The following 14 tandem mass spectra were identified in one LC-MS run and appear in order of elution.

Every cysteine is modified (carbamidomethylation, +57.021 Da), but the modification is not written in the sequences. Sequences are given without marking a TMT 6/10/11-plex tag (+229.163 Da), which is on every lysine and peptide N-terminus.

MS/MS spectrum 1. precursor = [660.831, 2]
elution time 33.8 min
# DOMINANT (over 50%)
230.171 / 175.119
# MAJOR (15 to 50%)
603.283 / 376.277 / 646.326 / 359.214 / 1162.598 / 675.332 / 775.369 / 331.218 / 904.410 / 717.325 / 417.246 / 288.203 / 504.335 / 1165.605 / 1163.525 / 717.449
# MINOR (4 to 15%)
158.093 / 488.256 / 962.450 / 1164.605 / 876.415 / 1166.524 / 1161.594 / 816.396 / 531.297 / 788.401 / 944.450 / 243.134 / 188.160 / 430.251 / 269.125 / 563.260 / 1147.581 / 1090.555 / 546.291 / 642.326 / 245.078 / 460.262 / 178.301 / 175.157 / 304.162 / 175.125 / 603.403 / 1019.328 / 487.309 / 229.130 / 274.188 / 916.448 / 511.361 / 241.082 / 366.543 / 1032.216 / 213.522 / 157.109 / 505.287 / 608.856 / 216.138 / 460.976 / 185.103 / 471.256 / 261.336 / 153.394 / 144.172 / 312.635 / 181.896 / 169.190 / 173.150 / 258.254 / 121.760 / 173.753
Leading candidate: EATDEELER (99%)
Peak annotations:
m/z 157.109: y1-H2O
m/z 158.093: y1-NH3
m/z 175.119: y1
m/z 230.171: tag ion
m/z 304.162: y2
m/z 331.218: a1
m/z 359.214: b1
m/z 417.246: y3
m/z 430.251: b2
m/z 531.297: b3
m/z 546.291: y4
m/z 646.326: b4
m/z 675.332: y5
m/z 775.369: b5
m/z 876.415: a6
m/z 904.410: b6
m/z 962.450: y8
Further peaks fit a co-eluting peptide: EEDNVQK (2+), giving y1 376.277, b2 488.256, y2 504.335, b3 603.283, y3 603.403, b4 717.325, y4 717.449, b5 816.396, b6 944.450

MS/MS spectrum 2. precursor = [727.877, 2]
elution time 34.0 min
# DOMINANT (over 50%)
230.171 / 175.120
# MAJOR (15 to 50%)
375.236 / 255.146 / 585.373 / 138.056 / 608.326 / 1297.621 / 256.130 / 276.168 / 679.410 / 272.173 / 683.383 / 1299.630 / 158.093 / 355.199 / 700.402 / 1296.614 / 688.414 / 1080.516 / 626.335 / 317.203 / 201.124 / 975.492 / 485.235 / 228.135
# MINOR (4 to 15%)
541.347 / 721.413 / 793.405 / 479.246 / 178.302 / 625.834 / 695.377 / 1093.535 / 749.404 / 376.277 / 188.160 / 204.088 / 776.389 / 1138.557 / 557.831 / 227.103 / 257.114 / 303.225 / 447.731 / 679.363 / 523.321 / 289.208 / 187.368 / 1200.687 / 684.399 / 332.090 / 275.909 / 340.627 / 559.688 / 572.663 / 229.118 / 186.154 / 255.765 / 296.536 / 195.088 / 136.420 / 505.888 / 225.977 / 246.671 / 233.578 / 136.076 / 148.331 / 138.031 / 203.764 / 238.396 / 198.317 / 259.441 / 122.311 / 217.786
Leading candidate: SYQANTADTVR (99%)
Peak annotations:
m/z 136.076: immonium Y
m/z 158.093: y1-NH3
m/z 175.120: y1
m/z 230.171: tag ion
m/z 289.208: a1
m/z 317.203: b1
m/z 375.236: y3
m/z 479.246: y9-H2O²⁺
m/z 608.326: b3
m/z 679.363: b4
m/z 776.389: y7
m/z 793.405: b5
m/z 975.492: y9
m/z 1080.516: b8
m/z 1138.557: y10

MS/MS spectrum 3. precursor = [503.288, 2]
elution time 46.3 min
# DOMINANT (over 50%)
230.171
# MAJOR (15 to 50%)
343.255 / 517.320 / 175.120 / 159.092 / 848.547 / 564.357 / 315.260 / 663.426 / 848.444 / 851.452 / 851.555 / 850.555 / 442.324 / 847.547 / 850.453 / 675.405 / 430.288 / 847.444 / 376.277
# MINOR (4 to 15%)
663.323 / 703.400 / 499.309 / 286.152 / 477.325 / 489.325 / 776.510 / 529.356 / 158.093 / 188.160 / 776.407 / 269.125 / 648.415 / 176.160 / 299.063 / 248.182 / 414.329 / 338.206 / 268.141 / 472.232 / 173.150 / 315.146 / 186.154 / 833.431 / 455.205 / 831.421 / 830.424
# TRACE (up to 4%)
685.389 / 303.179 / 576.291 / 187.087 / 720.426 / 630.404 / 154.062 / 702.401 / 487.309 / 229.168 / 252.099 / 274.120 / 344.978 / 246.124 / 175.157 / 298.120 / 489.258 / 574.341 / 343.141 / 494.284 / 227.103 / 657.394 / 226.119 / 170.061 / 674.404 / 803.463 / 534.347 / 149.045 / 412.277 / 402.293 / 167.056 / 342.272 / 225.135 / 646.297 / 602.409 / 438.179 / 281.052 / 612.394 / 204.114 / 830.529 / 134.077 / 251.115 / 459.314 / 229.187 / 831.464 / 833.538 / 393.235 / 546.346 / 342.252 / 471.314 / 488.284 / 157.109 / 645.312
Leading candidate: LSSGAWR (95%)
Peak annotations:
m/z 157.109: y1-H2O
m/z 158.093: y1-NH3
m/z 159.092: immonium W
m/z 175.120: y1
m/z 230.171: tag ion
m/z 315.146: int. GAW
m/z 315.260: a1
m/z 343.255: b1
m/z 402.293: a2
m/z 412.277: b2-H2O
m/z 430.288: b2
m/z 472.232: y4-NH3
m/z 489.258: y4
m/z 489.325: a3
m/z 494.284: precursor-H2O²⁺
m/z 499.309: b3-H2O
m/z 517.320: b3
m/z 546.346: a4
m/z 574.341: b4
m/z 576.291: y5
m/z 645.312: y6-H2O
m/z 646.297: y6-NH3
m/z 663.323: y6
m/z 803.463: a6
m/z 831.464: b6

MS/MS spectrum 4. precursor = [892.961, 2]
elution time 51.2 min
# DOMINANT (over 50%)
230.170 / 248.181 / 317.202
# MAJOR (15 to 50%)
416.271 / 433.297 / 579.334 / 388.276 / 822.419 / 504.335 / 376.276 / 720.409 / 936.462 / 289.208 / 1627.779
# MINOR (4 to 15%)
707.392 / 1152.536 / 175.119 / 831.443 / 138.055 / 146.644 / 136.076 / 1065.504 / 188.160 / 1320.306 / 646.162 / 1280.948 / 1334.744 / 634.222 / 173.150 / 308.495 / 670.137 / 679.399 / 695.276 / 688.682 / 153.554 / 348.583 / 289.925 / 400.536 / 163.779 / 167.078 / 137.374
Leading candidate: SVYQDNESEAGK (99%)
Peak annotations:
m/z 136.076: immonium Y
m/z 230.170: tag ion
m/z 289.208: a1
m/z 317.202: b1
m/z 376.276: y1
m/z 388.276: a2
m/z 416.271: b2
m/z 433.297: y2
m/z 504.335: y3
m/z 579.334: b3
m/z 679.399: a4
m/z 707.392: b4
m/z 720.409: y5
m/z 822.419: b5
m/z 831.443: y6-H2O
m/z 936.462: b6
m/z 1065.504: b7
m/z 1152.536: b8

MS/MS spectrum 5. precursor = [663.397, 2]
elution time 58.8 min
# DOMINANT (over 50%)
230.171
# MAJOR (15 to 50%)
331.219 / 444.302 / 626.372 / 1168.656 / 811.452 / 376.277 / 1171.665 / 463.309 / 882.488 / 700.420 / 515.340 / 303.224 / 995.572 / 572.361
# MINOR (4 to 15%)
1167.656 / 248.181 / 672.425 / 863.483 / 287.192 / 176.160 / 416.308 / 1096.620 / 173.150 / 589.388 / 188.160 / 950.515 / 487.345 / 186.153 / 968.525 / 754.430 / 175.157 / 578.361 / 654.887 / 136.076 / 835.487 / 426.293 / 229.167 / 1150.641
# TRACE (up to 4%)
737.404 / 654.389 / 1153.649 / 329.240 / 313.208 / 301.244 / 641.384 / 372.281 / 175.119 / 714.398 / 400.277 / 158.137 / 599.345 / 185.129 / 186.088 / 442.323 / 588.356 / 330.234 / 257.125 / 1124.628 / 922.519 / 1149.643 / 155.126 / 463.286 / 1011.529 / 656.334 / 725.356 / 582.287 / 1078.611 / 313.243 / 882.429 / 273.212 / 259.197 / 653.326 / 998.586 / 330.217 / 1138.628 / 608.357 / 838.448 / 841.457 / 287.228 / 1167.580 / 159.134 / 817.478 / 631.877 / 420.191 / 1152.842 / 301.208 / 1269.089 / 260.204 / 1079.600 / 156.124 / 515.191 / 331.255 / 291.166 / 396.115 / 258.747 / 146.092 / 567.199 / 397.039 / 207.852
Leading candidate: TLAGQYSK (99%)
Peak annotations:
m/z 136.076: immonium Y
m/z 185.129: int. LA
m/z 186.088: int. GQ
m/z 230.171: tag ion
m/z 257.125: int. AGQ
m/z 303.224: a1
m/z 331.219: b1
m/z 376.277: y1
m/z 416.308: a2
m/z 420.191: int. AGQY
m/z 426.293: b2-H2O
m/z 444.302: b2
m/z 463.309: y2
m/z 487.345: a3
m/z 515.340: b3
m/z 572.361: b4
m/z 608.357: y3-H2O
m/z 626.372: y3
m/z 654.389: precursor-H2O²⁺
m/z 654.887: precursor-NH3²⁺
m/z 672.425: a5
m/z 700.420: b5
m/z 737.404: y4-NH3
m/z 754.430: y4
m/z 811.452: y5
m/z 835.487: a6
m/z 863.483: b6
m/z 882.488: y6
m/z 922.519: a7
m/z 950.515: b7
m/z 995.572: y7

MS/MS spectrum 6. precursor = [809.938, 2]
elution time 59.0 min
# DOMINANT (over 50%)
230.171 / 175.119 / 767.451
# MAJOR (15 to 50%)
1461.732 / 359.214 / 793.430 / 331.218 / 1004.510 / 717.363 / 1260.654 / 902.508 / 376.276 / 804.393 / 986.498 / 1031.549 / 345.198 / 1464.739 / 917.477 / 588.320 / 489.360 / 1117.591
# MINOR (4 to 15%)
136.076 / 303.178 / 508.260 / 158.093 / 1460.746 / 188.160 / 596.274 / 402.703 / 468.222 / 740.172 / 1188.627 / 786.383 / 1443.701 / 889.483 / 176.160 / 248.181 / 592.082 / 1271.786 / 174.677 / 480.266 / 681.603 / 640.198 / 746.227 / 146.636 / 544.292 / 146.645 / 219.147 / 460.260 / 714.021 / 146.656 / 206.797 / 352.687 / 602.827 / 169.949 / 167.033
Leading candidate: ETQESLSLAQQR (99%)
Peak annotations:
m/z 158.093: y1-NH3
m/z 175.119: y1
m/z 230.171: tag ion
m/z 303.178: y2
m/z 331.218: a1
m/z 359.214: b1
m/z 460.260: b2
m/z 588.320: b3
m/z 717.363: b4
m/z 786.383: b5-H2O
m/z 804.393: b5
m/z 889.483: a6
m/z 902.508: y8
m/z 917.477: b6
m/z 986.498: b7-H2O
m/z 1004.510: b7
m/z 1031.549: y9
m/z 1117.591: b8
m/z 1188.627: b9
m/z 1260.654: y11

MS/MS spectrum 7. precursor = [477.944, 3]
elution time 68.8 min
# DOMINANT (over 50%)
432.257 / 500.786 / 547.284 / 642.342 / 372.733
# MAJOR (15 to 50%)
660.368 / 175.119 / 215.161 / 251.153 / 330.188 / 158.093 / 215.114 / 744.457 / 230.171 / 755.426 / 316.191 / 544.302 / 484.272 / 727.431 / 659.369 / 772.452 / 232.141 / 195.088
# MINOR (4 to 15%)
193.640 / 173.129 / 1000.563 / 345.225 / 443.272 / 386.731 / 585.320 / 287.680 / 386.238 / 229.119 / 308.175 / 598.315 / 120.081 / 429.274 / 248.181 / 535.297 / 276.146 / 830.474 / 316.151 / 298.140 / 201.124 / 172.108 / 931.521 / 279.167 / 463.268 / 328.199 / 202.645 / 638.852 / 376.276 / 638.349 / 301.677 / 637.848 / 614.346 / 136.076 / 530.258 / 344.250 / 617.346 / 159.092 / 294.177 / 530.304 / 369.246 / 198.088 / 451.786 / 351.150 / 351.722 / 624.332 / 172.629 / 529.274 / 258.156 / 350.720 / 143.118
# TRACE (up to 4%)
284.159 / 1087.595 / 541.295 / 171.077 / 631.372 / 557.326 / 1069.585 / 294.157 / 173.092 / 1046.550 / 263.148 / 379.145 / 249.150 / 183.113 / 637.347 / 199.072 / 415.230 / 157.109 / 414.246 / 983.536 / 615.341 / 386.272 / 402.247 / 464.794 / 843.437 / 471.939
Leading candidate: ELDTVRGSLGR (90%)
Peak annotations:
m/z 157.109: y1-H2O
m/z 158.093: y1-NH3
m/z 175.119: y1
m/z 215.114: y2-NH3
m/z 230.171: tag ion
m/z 232.141: y2
m/z 298.140: int. DTV-H2O
m/z 316.151: int. DTV
m/z 328.199: y3-NH3
m/z 345.225: y3
m/z 414.246: y4-H2O
m/z 415.230: y4-NH3
m/z 432.257: y4
m/z 463.268: b6-H2O²⁺
m/z 471.939: precursor-H2O³⁺
m/z 500.786: b7²⁺
m/z 535.297: b8-H2O²⁺
m/z 544.302: b8²⁺
m/z 983.536: b7-NH3
m/z 1000.563: b7
m/z 1069.585: b8-H2O
m/z 1087.595: b8

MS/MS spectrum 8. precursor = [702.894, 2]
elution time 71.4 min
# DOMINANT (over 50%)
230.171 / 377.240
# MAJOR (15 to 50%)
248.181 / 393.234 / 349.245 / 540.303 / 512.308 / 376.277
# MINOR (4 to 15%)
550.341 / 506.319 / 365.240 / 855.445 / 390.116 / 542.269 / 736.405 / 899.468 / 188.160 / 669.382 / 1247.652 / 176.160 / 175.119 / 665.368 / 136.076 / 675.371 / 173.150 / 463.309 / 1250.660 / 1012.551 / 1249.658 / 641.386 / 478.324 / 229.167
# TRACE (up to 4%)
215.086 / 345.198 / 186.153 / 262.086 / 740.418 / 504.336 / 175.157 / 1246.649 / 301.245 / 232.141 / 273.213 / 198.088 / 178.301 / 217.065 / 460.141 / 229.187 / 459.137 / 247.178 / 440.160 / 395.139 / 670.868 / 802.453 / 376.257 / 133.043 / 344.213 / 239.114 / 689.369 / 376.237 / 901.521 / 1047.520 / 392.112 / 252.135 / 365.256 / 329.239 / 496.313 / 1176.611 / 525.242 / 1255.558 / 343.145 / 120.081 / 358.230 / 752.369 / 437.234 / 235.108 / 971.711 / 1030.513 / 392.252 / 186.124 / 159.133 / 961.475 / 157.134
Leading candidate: YLYADSSK (99%)
Peak annotations:
m/z 136.076: immonium Y
m/z 230.171: tag ion
m/z 365.240: a1
m/z 376.277: y1
m/z 393.234: b1
m/z 463.309: y2
m/z 478.324: a2
m/z 506.319: b2
m/z 550.341: y3
m/z 641.386: a3
m/z 665.368: y4
m/z 669.382: b3
m/z 736.405: y5
m/z 740.418: b4
m/z 855.445: b5
m/z 899.468: y6
m/z 1012.551: y7

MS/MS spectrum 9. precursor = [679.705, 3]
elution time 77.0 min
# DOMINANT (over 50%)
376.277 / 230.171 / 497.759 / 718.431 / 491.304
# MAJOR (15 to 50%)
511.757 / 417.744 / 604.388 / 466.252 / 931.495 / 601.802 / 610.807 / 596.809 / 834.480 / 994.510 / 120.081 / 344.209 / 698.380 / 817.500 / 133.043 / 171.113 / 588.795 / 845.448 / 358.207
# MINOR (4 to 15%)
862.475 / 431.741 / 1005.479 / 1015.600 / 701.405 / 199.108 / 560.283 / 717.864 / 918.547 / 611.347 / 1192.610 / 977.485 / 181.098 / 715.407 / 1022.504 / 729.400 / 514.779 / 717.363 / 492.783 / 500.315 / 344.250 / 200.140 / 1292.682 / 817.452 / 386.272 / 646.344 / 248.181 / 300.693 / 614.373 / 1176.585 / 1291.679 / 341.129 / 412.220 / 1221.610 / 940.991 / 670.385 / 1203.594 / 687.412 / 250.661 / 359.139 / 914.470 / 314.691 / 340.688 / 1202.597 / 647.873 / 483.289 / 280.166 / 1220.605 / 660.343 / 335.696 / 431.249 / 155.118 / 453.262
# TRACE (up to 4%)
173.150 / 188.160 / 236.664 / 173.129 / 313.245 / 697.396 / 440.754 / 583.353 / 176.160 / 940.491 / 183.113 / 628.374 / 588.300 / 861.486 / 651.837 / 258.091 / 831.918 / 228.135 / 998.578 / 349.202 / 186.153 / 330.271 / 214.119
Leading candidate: RNQSFCPTVNLDK (99%)
Peak annotations:
m/z 120.081: immonium F
m/z 133.043: immonium C(cam)
m/z 171.113: int. PT-CO
m/z 181.098: int. PT-H2O
m/z 199.108: int. PT
m/z 200.140: int. NL-CO
m/z 214.119: int. VN
m/z 228.135: int. NL
m/z 230.171: tag ion
m/z 250.661: b2²⁺
m/z 258.091: int. CP
m/z 314.691: b3²⁺
m/z 341.129: int. CPT-H2O
m/z 349.202: b4-H2O²⁺
m/z 358.207: b4²⁺
m/z 359.139: int. CPT
m/z 376.277: y1
m/z 386.272: b1
m/z 412.220: int. PTVN
m/z 431.741: b5²⁺
m/z 483.289: b2-NH3
m/z 491.304: y2
m/z 500.315: b2
m/z 511.757: b6²⁺
m/z 560.283: b7²⁺
m/z 601.802: b8-H2O²⁺
m/z 604.388: y3
m/z 610.807: b8²⁺
m/z 611.347: b3-NH3
m/z 628.374: b3
m/z 660.343: b9²⁺
m/z 687.412: a4
m/z 697.396: b4-H2O
m/z 698.380: b4-NH3
m/z 701.405: y4-NH3
m/z 715.407: b4
m/z 717.363: b10²⁺
m/z 717.864: b10²⁺ 13C
m/z 718.431: y4
m/z 817.500: y5
m/z 834.480: a5
m/z 845.448: b5-NH3
m/z 862.475: b5
m/z 918.547: y6
m/z 994.510: a6
m/z 998.578: y7-NH3
m/z 1005.479: b6-NH3
m/z 1015.600: y7
m/z 1022.504: b6
m/z 1192.610: a8
m/z 1202.597: b8-H2O
m/z 1203.594: b8-H2O 13C
m/z 1220.605: b8
m/z 1221.610: b8 13C

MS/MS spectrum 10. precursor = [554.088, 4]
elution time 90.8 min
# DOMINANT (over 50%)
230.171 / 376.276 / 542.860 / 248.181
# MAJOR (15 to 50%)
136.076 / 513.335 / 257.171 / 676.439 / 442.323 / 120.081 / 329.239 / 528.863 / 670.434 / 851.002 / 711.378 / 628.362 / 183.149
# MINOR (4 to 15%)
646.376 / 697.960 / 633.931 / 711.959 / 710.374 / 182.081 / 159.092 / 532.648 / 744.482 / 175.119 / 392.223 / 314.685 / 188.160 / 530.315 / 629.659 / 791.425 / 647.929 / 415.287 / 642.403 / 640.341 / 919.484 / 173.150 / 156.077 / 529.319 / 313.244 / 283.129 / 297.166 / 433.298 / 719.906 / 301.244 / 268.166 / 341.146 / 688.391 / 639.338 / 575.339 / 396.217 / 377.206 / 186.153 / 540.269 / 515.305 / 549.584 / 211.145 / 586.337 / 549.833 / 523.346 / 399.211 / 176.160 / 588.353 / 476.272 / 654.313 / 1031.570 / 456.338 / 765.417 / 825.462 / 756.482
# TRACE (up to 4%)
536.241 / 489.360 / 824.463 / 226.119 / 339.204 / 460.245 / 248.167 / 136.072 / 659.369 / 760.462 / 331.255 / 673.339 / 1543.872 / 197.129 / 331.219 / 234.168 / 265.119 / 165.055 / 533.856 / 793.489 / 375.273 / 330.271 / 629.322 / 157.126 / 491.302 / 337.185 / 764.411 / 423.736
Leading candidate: VLLDGKPIGAYDHK (99%)
Peak annotations:
m/z 136.076: immonium Y
m/z 183.149: int. PI-CO
m/z 211.145: int. PI
m/z 230.171: tag ion
m/z 257.171: y2²⁺
m/z 268.166: int. PIG
m/z 301.244: a1
m/z 314.685: y3²⁺
m/z 329.239: b1
m/z 339.204: int. PIGA
m/z 376.276: y1
m/z 396.217: y4²⁺
m/z 415.287: int. GK
m/z 442.323: b2
m/z 460.245: y6²⁺
m/z 513.335: y2
m/z 515.305: y10³⁺
m/z 530.315: int. DGK
m/z 533.856: b6-H2O²⁺
m/z 542.860: b6²⁺
m/z 549.584: precursor-H2O⁴⁺
m/z 549.833: precursor-NH3⁴⁺
m/z 628.362: y3
m/z 647.929: b8²⁺
m/z 670.434: b4
m/z 676.439: b9²⁺
m/z 711.959: b10²⁺
m/z 791.425: y4
m/z 793.489: b11²⁺
m/z 851.002: b12²⁺
m/z 919.484: y6

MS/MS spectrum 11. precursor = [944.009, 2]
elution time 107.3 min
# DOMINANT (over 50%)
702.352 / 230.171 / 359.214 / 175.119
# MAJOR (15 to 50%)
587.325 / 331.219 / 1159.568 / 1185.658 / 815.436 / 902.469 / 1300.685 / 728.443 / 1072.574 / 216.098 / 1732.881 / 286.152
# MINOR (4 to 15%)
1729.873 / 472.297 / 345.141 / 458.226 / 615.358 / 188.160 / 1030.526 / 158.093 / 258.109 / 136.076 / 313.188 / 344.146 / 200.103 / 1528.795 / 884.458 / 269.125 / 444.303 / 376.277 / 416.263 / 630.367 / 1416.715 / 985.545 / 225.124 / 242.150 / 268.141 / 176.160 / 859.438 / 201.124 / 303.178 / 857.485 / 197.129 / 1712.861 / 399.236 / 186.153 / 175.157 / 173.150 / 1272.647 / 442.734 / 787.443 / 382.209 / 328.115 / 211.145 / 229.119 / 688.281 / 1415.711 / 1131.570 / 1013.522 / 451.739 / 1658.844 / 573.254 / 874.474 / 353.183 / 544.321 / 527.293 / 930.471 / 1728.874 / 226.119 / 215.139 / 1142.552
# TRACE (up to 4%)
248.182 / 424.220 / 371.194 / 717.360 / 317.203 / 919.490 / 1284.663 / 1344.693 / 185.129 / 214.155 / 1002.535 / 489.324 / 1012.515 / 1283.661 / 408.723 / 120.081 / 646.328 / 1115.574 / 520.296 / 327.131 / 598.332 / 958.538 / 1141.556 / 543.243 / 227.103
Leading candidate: ELDDISQEIAQLQR (99%)
Peak annotations:
m/z 158.093: y1-NH3
m/z 175.119: y1
m/z 185.129: int. IA
m/z 200.103: int. AQ
m/z 201.124: int. IS
m/z 214.155: int. QL-CO
m/z 216.098: int. SQ
m/z 229.119: int. LD
m/z 230.171: tag ion
m/z 242.150: int. QL
m/z 258.109: int. QE
m/z 286.152: y2-NH3
m/z 303.178: y2
m/z 313.188: int. IAQ
m/z 327.131: int. SQE-H2O
m/z 331.219: a1
m/z 344.146: int. LDD
m/z 345.141: int. SQE
m/z 353.183: int. QEI-H2O
m/z 359.214: b1
m/z 371.194: int. QEI
m/z 399.236: y3-NH3
m/z 416.263: y3
m/z 444.303: a2
m/z 458.226: int. ISQE
m/z 472.297: b2
m/z 527.293: y4-NH3
m/z 544.321: y4
m/z 587.325: b3
m/z 598.332: y5-NH3
m/z 615.358: y5
m/z 702.352: b4
m/z 728.443: y6
m/z 787.443: a5
m/z 815.436: b5
m/z 857.485: y7
m/z 874.474: a6
m/z 884.458: b6-H2O
m/z 902.469: b6
m/z 985.545: y8
m/z 1002.535: a7
m/z 1012.515: b7-H2O
m/z 1030.526: b7
m/z 1072.574: y9
m/z 1131.570: a8
m/z 1141.556: b8-H2O
m/z 1142.552: b8-NH3
m/z 1159.568: b8
m/z 1185.658: y10
m/z 1272.647: b9
m/z 1283.661: y11-NH3
m/z 1284.663: y11-NH3 13C
m/z 1300.685: y11
m/z 1415.711: y12
m/z 1416.715: y12 13C
m/z 1528.795: y13

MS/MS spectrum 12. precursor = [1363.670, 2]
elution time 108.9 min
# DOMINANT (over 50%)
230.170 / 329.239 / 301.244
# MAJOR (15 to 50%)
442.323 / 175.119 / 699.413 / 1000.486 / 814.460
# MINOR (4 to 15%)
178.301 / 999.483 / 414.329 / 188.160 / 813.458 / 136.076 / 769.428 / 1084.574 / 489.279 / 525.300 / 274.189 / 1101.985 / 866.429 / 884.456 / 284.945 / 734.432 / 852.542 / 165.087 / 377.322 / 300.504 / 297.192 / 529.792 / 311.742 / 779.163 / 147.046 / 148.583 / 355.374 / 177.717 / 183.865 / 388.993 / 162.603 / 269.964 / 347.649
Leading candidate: VLM[Oxidation]EDDDLYSCVVENPISQVR (90%)
Peak annotations:
m/z 136.076: immonium Y
m/z 175.119: y1
m/z 230.170: tag ion
m/z 274.189: y2
m/z 301.244: a1
m/z 329.239: b1
m/z 414.329: a2
m/z 442.323: b2
m/z 489.279: y4
m/z 525.300: int. PISQV
m/z 699.413: y6
m/z 769.428: b5-CH4SO
m/z 813.458: y7
m/z 884.456: b6-CH4SO
m/z 999.483: b7-CH4SO

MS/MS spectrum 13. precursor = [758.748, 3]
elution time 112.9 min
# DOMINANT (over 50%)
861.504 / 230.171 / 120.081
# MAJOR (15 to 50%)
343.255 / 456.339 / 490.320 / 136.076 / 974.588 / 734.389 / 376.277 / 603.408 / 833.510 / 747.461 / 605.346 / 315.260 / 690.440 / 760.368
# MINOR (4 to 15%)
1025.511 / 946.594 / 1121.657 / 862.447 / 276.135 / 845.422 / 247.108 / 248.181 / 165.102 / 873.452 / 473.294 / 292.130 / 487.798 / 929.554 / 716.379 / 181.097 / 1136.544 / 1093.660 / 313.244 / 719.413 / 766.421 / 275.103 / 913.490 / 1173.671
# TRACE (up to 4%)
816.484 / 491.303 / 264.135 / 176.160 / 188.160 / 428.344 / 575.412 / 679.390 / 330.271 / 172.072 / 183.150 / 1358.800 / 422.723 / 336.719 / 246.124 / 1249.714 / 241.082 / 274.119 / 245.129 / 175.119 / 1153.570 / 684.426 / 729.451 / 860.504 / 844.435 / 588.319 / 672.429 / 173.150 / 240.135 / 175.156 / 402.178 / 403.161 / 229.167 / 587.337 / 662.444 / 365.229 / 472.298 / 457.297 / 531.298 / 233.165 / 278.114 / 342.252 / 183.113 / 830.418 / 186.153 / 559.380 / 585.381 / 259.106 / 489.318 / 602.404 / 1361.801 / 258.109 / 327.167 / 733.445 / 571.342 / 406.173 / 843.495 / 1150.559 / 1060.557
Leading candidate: IIFSGNLFQYQEDNK (99%)
Peak annotations:
m/z 120.081: immonium F
m/z 136.076: immonium Y
m/z 172.072: int. GN
m/z 230.171: tag ion
m/z 258.109: int. QE
m/z 259.106: int. SGN
m/z 264.135: int. QY-CO
m/z 276.135: int. FQ
m/z 292.130: int. QY
m/z 315.260: a1
m/z 343.255: b1
m/z 376.277: y1
m/z 406.173: int. FSGN
m/z 422.723: y5-H2O²⁺
m/z 428.344: a2
m/z 456.339: b2
m/z 473.294: y2-NH3
m/z 490.320: y2
m/z 575.412: a3
m/z 587.337: y3-H2O
m/z 588.319: y3-NH3
m/z 603.408: b3
m/z 605.346: y3
m/z 662.444: a4
m/z 672.429: b4-H2O
m/z 690.440: b4
m/z 716.379: y4-H2O
m/z 729.451: b5-H2O
m/z 734.389: y4
m/z 747.461: b5
m/z 833.510: a6
m/z 843.495: b6-H2O
m/z 844.435: y5-H2O
m/z 845.422: y5-NH3
m/z 861.504: b6
m/z 862.447: y5
m/z 946.594: a7
m/z 974.588: b7
m/z 1025.511: y6
m/z 1093.660: a8
m/z 1121.657: b8
m/z 1136.544: y7-NH3
m/z 1153.570: y7
m/z 1249.714: b9
Further peaks fit a co-eluting peptide: LPFPIIDDK (2+), giving y2 491.303, b4 684.426, y4 719.413, y6 929.554, y8 1173.671

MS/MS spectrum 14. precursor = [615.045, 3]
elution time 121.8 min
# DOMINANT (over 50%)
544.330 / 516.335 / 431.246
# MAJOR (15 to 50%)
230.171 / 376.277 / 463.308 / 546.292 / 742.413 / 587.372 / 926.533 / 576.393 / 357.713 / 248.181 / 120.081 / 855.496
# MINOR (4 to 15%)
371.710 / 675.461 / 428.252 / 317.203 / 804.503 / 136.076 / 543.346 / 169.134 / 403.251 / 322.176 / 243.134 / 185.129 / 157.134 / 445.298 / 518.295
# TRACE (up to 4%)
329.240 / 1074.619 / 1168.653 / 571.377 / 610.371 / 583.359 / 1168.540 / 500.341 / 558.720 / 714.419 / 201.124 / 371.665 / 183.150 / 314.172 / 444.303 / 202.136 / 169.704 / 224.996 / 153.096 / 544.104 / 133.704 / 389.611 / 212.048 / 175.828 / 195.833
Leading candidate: VGCPVLALEVLSK (99%)
Peak annotations:
m/z 230.171: tag ion
m/z 314.172: int. ALE
m/z 329.240: b1
m/z 376.277: y1
m/z 445.298: y2-H2O
m/z 463.308: y2
m/z 518.295: a3
m/z 546.292: b3
m/z 576.393: y3
m/z 675.461: y4
m/z 714.419: a5
m/z 742.413: b5
m/z 804.503: y5
m/z 855.496: b6
m/z 926.533: b7
m/z 1168.653: b9

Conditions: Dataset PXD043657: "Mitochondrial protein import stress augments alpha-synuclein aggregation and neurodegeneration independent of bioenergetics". The sample was prepared from Mus musculus. Mouse model of Parkinson disease expressing A53T alpha-synuclein was compared with the same model carrying a mild mitochondrial protein import clogger (Ant1 mutant). Detergent-insoluble fractions of spinal cord were analysed by TMT proteomics to find co-aggregating mitochondrial proteins. The peptides come from proteins digested with trypsin. Note that the instrument was Orbitrap Fusion Lumos.